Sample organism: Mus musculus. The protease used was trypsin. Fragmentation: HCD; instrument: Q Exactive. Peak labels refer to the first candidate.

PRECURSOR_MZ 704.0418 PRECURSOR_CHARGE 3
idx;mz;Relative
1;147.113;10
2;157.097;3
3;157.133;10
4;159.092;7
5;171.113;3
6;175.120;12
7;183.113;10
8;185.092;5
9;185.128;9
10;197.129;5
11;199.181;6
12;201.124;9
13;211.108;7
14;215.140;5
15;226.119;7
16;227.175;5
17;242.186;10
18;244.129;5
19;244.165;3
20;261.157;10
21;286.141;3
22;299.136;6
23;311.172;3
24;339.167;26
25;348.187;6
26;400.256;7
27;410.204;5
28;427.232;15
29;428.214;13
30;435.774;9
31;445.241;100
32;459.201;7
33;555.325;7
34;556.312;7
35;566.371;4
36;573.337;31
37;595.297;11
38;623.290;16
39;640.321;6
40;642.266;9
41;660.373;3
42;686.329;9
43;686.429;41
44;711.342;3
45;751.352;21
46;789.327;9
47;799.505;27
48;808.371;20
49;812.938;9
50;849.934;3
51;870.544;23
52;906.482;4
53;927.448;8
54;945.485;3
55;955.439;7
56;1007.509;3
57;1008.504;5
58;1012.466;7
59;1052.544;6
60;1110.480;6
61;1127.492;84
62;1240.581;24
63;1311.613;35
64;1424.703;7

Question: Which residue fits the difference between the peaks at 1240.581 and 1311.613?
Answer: With a residue mass of 71.037, alanine (A) matches the gap of 71.032.

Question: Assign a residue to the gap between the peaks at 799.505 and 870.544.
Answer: Gap 71.039: alanine (A), residue mass 71.037.

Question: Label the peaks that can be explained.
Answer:
| m/z | ion |
|---|---|
| 147.113 | y1 |
| 157.097 | int(PS-CO) |
| 157.133 | int(LA-CO) |
| 183.113 | a2 |
| 185.092 | int(PS) |
| 185.128 | int(LA) |
| 199.181 | int(IL-CO) |
| 211.108 | b2 |
| 227.175 | int(IL) |
| 242.186 | int(LK) |
| 244.129 | y2-NH3 |
| 261.157 | y2 |
| 286.141 | int(GDL) |
| 299.136 | int(PSN) |
| 311.172 | a3 |
| 339.167 | b3 |
| 348.187 | y3 |
| 400.256 | y7++ |
| 427.232 | y4-H2O |
| 428.214 | y4-NH3 |
| 435.774 | y8++ |
| 445.241 | y4 |
| 555.325 | y5-H2O |
| 556.312 | y5-NH3 |
| 573.337 | y5 |
| 595.297 | a5 |
| 623.290 | b5 |
| 686.429 | y6 |
| 751.352 | b6 |
| 799.505 | y7 |
| 808.371 | b7 |
| 812.938 | y15++ |
| 870.544 | y8 |
| 927.448 | a8 |
| 955.439 | b8 |
| 1012.466 | b9 |
| 1127.492 | b10 |
| 1240.581 | b11 |
| 1311.613 | b12 |
| 1424.703 | b13 |

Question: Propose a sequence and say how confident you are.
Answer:
  (pyro)-QVQFHQGFGDLAILKPSNK [firm]

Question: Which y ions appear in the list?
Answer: y1, y2, y3, y4, y5, y6, y7, y8 and y15.

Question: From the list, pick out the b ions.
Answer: b2, b3, b5, b6, b7, b8, b9, b10, b11, b12 and b13.

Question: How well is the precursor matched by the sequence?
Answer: The expected m/z is 704.0409, making the error +1.3 ppm.